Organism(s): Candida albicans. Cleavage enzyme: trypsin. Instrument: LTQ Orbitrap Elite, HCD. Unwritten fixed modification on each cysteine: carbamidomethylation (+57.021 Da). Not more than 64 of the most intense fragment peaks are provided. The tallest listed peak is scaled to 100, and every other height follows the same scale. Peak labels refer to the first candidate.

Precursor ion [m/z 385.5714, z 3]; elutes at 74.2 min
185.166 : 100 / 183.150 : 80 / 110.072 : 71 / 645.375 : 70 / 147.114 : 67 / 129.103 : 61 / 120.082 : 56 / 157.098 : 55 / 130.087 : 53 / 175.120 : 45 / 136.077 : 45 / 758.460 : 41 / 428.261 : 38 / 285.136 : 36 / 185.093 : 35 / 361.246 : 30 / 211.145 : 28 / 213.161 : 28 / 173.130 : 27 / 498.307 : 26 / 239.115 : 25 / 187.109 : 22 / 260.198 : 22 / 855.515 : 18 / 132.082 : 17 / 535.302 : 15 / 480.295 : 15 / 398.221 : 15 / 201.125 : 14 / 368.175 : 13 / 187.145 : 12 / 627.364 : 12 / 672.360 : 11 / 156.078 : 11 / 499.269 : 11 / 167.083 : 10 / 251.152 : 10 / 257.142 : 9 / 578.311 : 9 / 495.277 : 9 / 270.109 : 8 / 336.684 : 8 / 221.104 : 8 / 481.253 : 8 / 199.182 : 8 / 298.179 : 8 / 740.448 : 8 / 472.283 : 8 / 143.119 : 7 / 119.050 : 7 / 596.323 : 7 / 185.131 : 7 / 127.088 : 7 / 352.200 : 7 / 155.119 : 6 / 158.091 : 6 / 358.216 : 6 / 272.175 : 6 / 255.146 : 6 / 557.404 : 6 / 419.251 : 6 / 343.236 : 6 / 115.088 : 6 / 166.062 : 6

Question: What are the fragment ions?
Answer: 110.072 is imm H | 120.082 is imm F | 129.103 is y1-H2O | 130.087 is y1-NH3 | 147.114 is y1 | 157.098 is int SP-CO | 167.083 is int SP-H2O | 173.130 is int LS-CO | 183.150 is int PI-CO | 185.093 is int SP | 185.166 is a2 | 201.125 is int LS | 211.145 is int PI | 213.161 is b2 | 221.104 is int HT-H2O | 239.115 is int HT | 257.142 is int FH-CO | 260.198 is y2 | 285.136 is int FH | 298.179 is int LSP | 343.236 is y3-H2O | 352.200 is int HTL | 358.216 is int PIF | 361.246 is y3 | 398.221 is int IFH | 419.251 is y7-H2O²⁺ | 428.261 is y7²⁺ | 480.295 is y4-H2O | 495.277 is int PIFH | 498.307 is y4 | 499.269 is int IFHT | 596.323 is int PIFHT | 627.364 is y5-H2O | 645.375 is y5 | 740.448 is y6-H2O | 758.460 is y6 | 855.515 is y7

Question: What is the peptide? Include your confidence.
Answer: {"VLSPIFHTLK": "99%"}

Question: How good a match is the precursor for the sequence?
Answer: The expected m/z is 385.5693, making the error +5.6 ppm.

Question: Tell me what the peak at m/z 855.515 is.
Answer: Ion y7 is the peak at m/z 855.515: the last 7 residues (PIFHTLK), charge 1+.

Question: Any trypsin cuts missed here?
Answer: No missed cleavages.

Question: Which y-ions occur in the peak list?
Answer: y1, y2, y3, y4, y5, y6 and y7.